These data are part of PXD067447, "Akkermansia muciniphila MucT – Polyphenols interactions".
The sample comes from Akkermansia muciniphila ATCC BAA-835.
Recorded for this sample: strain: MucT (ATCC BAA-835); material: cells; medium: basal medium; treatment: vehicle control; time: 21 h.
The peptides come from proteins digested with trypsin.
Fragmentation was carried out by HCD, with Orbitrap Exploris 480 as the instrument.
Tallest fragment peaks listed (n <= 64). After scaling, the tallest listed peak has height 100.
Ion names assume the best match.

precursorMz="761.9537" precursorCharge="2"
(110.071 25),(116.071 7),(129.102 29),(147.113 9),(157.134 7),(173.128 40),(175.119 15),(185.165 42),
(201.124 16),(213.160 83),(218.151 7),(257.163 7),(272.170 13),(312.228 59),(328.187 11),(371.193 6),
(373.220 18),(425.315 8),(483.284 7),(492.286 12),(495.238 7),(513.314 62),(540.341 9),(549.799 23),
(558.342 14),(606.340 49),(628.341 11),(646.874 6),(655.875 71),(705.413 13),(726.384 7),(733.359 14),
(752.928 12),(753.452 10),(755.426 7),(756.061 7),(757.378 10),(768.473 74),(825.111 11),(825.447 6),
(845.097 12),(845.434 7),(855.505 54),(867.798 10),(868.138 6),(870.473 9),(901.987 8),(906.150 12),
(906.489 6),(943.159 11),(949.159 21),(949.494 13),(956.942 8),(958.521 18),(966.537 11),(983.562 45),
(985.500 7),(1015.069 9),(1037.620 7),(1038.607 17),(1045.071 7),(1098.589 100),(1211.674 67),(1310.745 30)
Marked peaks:
  175.119 y1
  272.170 y2
  373.220 y3
  768.473 y7
  855.505 y8
  983.562 y9
  492.286 y9(2+)
  1098.589 y10
  549.799 y10(2+)
  1211.674 y11
  606.340 y11(2+)
  1310.745 y12
  655.875 y12(2+)
  705.413 y13(2+)
  213.160 b2
  312.228 b3
  425.315 b4
  540.341 b5
  755.426 b7
  966.537 y9-NH3
  483.284 y9-H2O(2+)
  646.874 y12-H2O(2+)
  185.165 a2
  328.187 internal VID
Possible sequences:
#1 LVVIDQSPIGKTPR (0.99)
Calculated monoisotopic mass: 1521.8879 Da; Precursor error: +3.3 ppm; Explained intensity: 62%; Bond coverage: 10 of 13; From protein: UvrABC system protein A (Amuc_1452, B2UL01); Location: 572-585; Taxon: Akkermansia muciniphila; Order not shown by the fragments: P8-K11
Apparently also in the isolation window: SLEDKGYSHLIGRPHKELDLEDPAAVR, charge 4, m/z 762.15; its peaks: b2 201.124, y5 513.314, y6 628.341, y7 757.378, y8 870.473, y9 985.500